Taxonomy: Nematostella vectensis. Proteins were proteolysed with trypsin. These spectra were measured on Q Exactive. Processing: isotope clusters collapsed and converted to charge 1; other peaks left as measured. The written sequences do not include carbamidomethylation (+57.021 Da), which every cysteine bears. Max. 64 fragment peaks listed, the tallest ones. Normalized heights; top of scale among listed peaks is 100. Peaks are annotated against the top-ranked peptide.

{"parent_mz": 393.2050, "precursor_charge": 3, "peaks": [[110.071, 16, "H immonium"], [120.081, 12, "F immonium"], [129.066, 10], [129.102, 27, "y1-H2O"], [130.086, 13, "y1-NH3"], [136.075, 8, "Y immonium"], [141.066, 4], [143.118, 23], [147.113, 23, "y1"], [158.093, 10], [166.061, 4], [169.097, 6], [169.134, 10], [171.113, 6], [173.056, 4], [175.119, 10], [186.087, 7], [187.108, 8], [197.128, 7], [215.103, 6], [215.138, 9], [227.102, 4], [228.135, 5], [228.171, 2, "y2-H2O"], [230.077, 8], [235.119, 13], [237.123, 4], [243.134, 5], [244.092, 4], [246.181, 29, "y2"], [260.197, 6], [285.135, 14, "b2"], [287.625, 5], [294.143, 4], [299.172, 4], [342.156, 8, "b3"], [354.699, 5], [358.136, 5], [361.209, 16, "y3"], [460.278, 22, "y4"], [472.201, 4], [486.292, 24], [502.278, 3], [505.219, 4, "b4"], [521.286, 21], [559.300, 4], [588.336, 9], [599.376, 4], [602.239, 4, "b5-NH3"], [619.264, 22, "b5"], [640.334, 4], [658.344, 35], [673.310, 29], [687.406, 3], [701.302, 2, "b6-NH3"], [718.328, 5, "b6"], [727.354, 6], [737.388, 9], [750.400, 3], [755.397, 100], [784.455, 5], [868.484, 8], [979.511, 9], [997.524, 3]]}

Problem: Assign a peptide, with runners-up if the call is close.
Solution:
  FHGYNVVDVK (99%)

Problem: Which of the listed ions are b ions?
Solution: b2, b3, b4, b5 and b6.

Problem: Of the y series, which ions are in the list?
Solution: y1, y2, y3 and y4.

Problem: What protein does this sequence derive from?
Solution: RRM domain-containing protein (NEMVEDRAFT_v1g246169, A7SMA3), residues 132 to 141.

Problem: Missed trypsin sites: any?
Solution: None were missed.